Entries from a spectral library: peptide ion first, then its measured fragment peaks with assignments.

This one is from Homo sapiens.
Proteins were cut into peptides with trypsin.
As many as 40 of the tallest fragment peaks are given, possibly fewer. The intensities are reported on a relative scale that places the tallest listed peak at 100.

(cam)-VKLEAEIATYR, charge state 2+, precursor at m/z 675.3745
240.174 6
260.152 4
285.190 17 b2
314.168 7
345.151 6
375.170 10
381.271 3
398.276 16 b3
399.222 6
432.199 3
442.194 3
459.207 3
460.202 5
484.238 4
495.770 3
510.273 6 y4
544.292 3
550.311 3
579.229 4
581.749 3
588.315 4 b10 2+
597.328 13 y10 2+
597.340 5
603.323 6
622.811 5
623.350 14 y5
627.345 4
642.333 3
647.308 4
649.280 4
652.870 3
752.399 17 y6
787.385 4
823.432 36 y7
844.421 3
952.475 65 y8
1053.576 6
1065.560 100 y9
1150.517 4
1193.658 6 y10
Reliability: high

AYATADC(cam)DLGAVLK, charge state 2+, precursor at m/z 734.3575
243.132 16
286.159 15
288.131 17 b3-H2O
306.144 17 b3
343.155 28
355.225 16
385.744 17
389.180 42 b4-H2O
407.200 21 b4
408.193 24
460.215 17 b5-H2O
522.762 100 y10-NH3 2+
593.295 25
600.411 26 y6
608.810 35
621.800 15
621.814 22
646.851 17
673.368 16
677.831 15
678.344 17
681.356 28
712.913 21
715.440 24 y7
827.499 20
831.446 19
875.473 33 y8
885.508 22
944.509 26
958.510 15
990.488 92 y9
1048.528 19
1057.578 23
1061.528 84 y10
1092.463 16
1162.574 82 y11
1209.564 17
1233.595 19
1233.622 32 y12
1234.618 55
Reliability: very high

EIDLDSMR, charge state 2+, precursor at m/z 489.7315
215.137 7 a2
225.121 8 b2-H2O
289.133 6 y2-NH3
294.469 5
311.201 6
325.187 6
340.144 7 b3-H2O
371.204 6
372.223 21
376.159 7 y3-NH3
393.189 39 y3
404.753 9
451.264 5
451.884 5
462.232 12
483.240 8
484.324 18
496.277 7
508.217 91 y4
510.266 14
513.769 5
579.311 10
583.388 8
588.324 7
596.320 5
621.299 63 y5
623.292 10
623.350 7
656.348 12
671.373 15
701.408 7
705.431 5
711.450 5
718.325 10 y6-H2O
736.332 100 y6
752.391 13
770.440 16
808.503 18
849.403 7 y7
1051.492 6
Reliability: very high